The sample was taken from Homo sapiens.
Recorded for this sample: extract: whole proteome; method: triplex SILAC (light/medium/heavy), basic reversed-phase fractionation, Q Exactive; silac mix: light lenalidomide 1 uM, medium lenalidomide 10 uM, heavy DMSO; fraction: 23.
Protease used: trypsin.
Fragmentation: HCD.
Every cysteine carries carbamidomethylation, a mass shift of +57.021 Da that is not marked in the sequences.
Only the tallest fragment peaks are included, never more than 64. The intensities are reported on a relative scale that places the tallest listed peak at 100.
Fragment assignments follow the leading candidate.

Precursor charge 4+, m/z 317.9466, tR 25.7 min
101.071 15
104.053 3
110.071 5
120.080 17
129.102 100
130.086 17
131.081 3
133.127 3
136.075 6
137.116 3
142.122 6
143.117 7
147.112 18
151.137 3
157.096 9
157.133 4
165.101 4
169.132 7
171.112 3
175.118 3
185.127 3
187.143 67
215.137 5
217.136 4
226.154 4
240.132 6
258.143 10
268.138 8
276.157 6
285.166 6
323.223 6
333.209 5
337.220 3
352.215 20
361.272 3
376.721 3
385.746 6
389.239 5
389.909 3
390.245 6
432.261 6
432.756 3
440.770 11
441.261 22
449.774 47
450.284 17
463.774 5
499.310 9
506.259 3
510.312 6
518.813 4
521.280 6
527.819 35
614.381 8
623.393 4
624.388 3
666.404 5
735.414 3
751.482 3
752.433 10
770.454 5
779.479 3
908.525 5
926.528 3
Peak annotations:
mz,ion
147.112,y1 +K
276.157,y2 +E
389.239,y3 +L
614.381,y5 +PK
385.746,y6^2+ +R
449.774,y7^2+ +Q
499.310,y8^2+ +V
333.209,y8^3+
527.819,y9^2+ +G
352.215,y9^3+
389.909,y10^3+ +L
215.137,b2 +TL
752.433,b7
376.721,b7^2+
440.770,b8^2+ +K
129.102,y1-H2O
130.086,y1-NH3
258.143,y2-H2O
441.261,y7-NH3^2+
518.813,y9-H2O^2+
735.414,b7-NH3
432.261,b8-NH3^2+
187.143,a2
143.117,int. LG-CO
157.096,int. GV
171.112,int. LG
226.154,int. PK
285.166,int. QR
510.312,int. QRPK
101.071,imm(Q)
Candidate sequences:
1. TLGVQRPKLEK	99%
Monoisotopic mass: 1267.7612 Da; Mass error: -3.1 ppm; Cleavages seen: 10 of 10; From protein: Myb-binding protein 1A (MYBBP1A, Q9BQG0); Order not fixed by the main ion series: none